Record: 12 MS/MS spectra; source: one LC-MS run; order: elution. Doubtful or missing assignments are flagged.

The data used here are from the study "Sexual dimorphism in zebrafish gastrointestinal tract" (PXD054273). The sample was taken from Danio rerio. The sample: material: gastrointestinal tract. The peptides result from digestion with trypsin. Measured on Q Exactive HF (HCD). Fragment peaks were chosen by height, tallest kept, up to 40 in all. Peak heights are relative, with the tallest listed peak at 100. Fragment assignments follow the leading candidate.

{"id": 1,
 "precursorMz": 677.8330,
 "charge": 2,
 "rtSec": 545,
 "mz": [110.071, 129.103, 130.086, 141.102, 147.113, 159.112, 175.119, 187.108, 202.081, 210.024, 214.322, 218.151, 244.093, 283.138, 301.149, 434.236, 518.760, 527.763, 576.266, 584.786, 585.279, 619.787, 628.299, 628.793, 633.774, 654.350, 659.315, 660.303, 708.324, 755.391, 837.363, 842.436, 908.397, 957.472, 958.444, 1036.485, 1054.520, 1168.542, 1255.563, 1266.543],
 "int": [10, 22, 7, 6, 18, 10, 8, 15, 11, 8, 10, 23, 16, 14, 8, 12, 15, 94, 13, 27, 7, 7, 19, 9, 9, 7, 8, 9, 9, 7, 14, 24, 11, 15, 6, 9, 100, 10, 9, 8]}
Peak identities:
147.113 y1
218.151 y2
654.350 y5
842.436 y7
957.472 y8
1054.520 y9
527.763 y9++
1168.542 y10
584.786 y10++
628.299 y11++
187.108 b2
301.149 b3
129.103 y1-H2O
130.086 y1-NH3
518.760 y9-H2O++
576.266 y10-NH3++
619.787 y11-NH3++
283.138 b3-H2O
159.112 a2
202.081 internal SN
110.071 immonium H
Rank 1: VSNPDSTH[Carbamidomethyl]IEAK
ID confidence: tentative
Also possible: VSNPDSTHIE[Carbamidomethyl]AK [doubtful]

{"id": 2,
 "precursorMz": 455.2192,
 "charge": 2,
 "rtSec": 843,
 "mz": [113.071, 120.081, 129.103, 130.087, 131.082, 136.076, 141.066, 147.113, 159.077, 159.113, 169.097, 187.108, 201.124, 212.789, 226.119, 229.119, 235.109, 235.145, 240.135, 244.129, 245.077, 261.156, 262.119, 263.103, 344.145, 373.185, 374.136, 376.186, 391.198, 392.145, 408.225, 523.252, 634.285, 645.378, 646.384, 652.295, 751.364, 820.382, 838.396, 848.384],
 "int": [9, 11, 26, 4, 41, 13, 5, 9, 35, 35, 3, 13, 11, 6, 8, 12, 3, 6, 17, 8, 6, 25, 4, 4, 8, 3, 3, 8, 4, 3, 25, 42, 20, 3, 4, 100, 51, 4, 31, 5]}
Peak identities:
147.113 y1
261.156 y2
408.225 y3
523.252 y4
652.295 y5
751.364 y6
376.186 y6++
838.396 y7
159.077 b2
129.103 y1-H2O
130.087 y1-NH3
244.129 y2-NH3
391.198 y3-NH3
634.285 y5-H2O
820.382 y7-H2O
141.066 b2-H2O
240.135 b3-H2O
131.082 a2
159.113 internal SV-CO
169.097 internal SV-H2O
187.108 internal SV
201.124 internal VE-CO
229.119 internal VE
235.109 internal DF-CO
245.077 internal ED
262.119 internal FN
263.103 internal DF
344.145 internal VED
374.136 internal EDF-H2O
392.145 internal EDF
120.081 immonium F
Rank 1: ASVEDFNK
ID confidence: confident

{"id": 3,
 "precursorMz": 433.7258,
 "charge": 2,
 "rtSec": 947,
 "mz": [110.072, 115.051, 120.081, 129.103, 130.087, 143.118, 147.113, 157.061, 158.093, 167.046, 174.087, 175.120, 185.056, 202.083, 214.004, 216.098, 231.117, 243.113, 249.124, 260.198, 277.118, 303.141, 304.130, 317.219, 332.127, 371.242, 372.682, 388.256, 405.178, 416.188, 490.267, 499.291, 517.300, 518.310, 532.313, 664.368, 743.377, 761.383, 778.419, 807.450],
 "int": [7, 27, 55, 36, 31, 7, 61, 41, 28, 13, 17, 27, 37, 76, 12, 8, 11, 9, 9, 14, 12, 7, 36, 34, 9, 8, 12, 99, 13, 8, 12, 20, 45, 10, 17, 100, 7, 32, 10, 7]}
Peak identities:
147.113 y1
260.198 y2
317.219 y3
388.256 y4
517.300 y5
664.368 y6
778.419 y7
202.083 b2
129.103 y1-H2O
130.087 y1-NH3
499.291 y5-H2O
761.383 y7-NH3
185.056 b2-NH3
332.127 b3-NH3
174.087 a2
249.124 internal FE-CO
277.118 internal FE
405.178 internal FEAG
120.081 immonium F
Rank 1: SNFEAGIK picked at isotope +1
ID confidence: confident

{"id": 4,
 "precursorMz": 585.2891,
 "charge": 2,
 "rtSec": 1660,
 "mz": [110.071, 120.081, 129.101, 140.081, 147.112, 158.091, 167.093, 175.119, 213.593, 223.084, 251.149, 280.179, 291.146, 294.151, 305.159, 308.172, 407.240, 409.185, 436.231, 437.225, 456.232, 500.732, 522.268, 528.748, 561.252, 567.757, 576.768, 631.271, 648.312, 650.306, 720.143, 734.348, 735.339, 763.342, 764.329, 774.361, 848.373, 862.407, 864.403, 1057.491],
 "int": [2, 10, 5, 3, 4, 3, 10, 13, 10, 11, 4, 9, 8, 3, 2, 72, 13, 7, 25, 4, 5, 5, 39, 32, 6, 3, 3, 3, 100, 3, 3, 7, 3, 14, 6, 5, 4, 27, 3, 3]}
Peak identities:
175.119 y1
436.231 y3
648.312 y5
763.342 y6
862.407 y7
528.748 y8++
308.172 b2
407.240 b3
522.268 b4
734.348 b6
158.091 y1-NH3
305.159 y2-NH3
280.179 a2
409.185 internal H[Carbamidomethyl]VD
110.071 immonium H
120.081 immonium F
Rank 1: LH[Carbamidomethyl]VDPDNFR
ID confidence: leaning

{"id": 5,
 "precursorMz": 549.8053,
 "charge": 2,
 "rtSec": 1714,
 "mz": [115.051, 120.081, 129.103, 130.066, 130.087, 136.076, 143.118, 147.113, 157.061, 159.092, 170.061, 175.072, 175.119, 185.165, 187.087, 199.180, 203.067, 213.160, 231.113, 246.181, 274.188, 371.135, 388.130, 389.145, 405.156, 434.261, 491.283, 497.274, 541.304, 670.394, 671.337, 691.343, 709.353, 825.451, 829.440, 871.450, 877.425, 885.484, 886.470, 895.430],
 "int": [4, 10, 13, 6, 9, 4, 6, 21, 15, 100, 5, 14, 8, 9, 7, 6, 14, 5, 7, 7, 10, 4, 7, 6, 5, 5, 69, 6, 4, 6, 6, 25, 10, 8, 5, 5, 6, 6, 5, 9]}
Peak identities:
147.113 y1
213.160 b2
129.103 y1-H2O
130.087 y1-NH3
185.165 a2
Rank 1: VLSPPETLDK
ID confidence: tentative

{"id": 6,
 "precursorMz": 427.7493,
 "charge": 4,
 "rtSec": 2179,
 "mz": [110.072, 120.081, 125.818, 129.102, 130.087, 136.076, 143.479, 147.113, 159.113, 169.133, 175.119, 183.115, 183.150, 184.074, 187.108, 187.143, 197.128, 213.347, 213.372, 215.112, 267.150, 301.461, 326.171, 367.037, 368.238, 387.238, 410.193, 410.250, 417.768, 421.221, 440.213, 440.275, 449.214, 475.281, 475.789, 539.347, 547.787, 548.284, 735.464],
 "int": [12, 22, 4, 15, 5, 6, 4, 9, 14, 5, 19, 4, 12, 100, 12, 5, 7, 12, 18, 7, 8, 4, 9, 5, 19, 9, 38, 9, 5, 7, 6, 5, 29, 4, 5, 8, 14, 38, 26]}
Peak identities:
175.119 y1
440.275 y3
539.347 y4
735.464 y6
368.238 y6++
417.768 y7++
475.281 y8++
387.238 y10+++
449.214 b3
548.284 b4
421.221 a3
326.171 internal EVP
110.072 immonium H
136.076 immonium Y
Rank 1: RYEVPIDVPVVHKR picked at isotope +1
ID confidence: confident

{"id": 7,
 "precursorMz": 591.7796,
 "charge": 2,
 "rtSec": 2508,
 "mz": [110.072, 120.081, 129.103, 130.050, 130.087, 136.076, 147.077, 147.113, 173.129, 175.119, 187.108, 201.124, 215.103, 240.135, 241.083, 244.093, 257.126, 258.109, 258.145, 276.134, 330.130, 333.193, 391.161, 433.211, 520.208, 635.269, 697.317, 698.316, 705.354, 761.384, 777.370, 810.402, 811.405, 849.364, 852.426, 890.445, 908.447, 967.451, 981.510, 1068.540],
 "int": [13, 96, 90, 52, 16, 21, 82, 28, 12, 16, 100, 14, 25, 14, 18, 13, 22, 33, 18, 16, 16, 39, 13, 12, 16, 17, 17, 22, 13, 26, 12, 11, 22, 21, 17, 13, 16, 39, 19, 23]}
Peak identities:
147.113 y1
333.193 y2
705.354 y5
852.426 y6
967.451 y7
215.103 b2
330.130 b3
849.364 b7
129.103 y1-H2O
130.087 y1-NH3
187.108 a2
120.081 immonium F
Rank 1: DVDFEKDWK picked at isotope +1
ID confidence: confident

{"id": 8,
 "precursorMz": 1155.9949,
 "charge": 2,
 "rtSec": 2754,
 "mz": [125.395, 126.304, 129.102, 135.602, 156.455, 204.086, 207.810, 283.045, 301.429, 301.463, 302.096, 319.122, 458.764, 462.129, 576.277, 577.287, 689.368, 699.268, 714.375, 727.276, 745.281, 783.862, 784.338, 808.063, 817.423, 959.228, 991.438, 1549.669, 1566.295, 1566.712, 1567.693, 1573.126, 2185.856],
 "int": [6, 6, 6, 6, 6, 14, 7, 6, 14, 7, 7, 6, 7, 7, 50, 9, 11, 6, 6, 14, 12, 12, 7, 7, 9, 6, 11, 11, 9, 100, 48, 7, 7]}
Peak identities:
576.277 y5
689.368 y6
817.423 y7
1566.712 y13
783.862 y13++
302.096 b3
462.129 b4
745.281 b7
129.102 y1-H2O
1549.669 y13-NH3
727.276 b7-H2O
Rank 1: ADDC[Carbamidomethyl]PSVPNC[Carbamidomethyl]SQYQLPAC[Carbamidomethyl]TK
ID confidence: fairly confident

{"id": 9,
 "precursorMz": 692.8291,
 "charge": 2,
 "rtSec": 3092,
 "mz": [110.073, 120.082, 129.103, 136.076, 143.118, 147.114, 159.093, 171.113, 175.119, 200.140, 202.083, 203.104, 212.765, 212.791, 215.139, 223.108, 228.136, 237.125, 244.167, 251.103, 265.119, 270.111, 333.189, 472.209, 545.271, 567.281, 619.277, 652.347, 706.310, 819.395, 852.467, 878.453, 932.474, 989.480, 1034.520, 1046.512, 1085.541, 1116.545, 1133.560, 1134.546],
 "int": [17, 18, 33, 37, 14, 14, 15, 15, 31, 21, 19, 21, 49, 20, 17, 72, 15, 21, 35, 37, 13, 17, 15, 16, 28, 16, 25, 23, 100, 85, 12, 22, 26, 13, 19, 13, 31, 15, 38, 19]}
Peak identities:
175.119 y1
472.209 y3
619.277 y4
706.310 y5
819.395 y6
932.474 y7
1133.560 y9
567.281 y9++
251.103 b2
223.108 a2
200.140 internal NL-CO
202.083 internal SN
228.136 internal NL
110.073 immonium H
120.082 immonium F
136.076 immonium Y
Rank 1: SYSNLLSFC[Carbamidomethyl]HR picked at isotope +1
ID confidence: confident

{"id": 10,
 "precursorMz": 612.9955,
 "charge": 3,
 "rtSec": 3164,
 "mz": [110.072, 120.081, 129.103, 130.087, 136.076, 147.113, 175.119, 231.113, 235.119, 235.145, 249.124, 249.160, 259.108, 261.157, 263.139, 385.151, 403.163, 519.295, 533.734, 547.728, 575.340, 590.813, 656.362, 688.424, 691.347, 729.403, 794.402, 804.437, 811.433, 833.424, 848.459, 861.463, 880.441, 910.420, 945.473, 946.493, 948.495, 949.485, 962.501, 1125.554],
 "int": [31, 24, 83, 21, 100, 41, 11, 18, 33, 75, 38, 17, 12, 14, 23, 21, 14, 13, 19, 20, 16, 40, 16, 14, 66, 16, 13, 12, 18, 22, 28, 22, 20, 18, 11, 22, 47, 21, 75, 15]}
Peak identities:
147.113 y1
261.157 y2
833.424 y7
946.493 y8
590.813 y10++
656.362 b6
129.103 y1-H2O
130.087 y1-NH3
110.072 immonium H
Rank 1: LKGEIDPHIALDLC[Carbamidomethyl]NK picked at isotope +1
ID confidence: fairly confident

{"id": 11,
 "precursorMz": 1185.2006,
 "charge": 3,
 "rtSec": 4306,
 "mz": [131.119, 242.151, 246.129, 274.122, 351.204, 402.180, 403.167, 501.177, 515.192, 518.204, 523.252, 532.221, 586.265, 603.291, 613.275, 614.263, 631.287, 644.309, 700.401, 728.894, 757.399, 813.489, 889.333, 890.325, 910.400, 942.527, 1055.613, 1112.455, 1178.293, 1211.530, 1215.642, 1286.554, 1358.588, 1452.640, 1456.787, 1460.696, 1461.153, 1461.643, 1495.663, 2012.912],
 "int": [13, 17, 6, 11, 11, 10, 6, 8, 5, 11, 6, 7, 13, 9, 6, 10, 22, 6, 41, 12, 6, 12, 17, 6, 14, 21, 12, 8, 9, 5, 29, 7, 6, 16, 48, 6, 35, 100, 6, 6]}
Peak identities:
351.204 y3
523.252 y5
910.400 y9
1112.455 y11
1211.530 y12
1358.588 y13
1495.663 y14
1461.153 y27++
274.122 b2
532.221 b5
631.287 b6
1452.640 y27-NH3++
515.192 b5-NH3
613.275 b6-H2O
614.263 b6-NH3
246.129 a2
603.291 a6
1461.643 y27++ iso1
Rank 1: LC[Carbamidomethyl]GSNVPSTFQTTDNSLYAHFVSDGSNEGN[Deamidated]GFK picked at isotope +2
ID confidence: fairly confident

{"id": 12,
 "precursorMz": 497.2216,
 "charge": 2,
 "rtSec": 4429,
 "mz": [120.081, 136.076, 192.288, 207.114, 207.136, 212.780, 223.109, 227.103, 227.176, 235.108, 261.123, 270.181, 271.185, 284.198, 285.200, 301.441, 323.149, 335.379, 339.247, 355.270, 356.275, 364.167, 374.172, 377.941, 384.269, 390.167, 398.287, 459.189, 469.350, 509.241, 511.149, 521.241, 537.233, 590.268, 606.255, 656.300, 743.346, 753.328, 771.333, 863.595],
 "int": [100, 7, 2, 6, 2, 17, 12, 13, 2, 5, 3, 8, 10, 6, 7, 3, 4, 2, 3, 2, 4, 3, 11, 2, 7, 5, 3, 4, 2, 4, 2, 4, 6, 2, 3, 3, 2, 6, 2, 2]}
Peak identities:
223.109 y2
261.123 b2
390.167 b3
537.233 b4
771.333 b6
753.328 b6-H2O
509.241 a4
207.114 internal FS-CO
227.103 internal PE
235.108 internal FS
374.172 internal PEF
521.241 internal PEFF
120.081 immonium F
136.076 immonium Y
Rank 1: YPEFFSFG
ID confidence: doubtful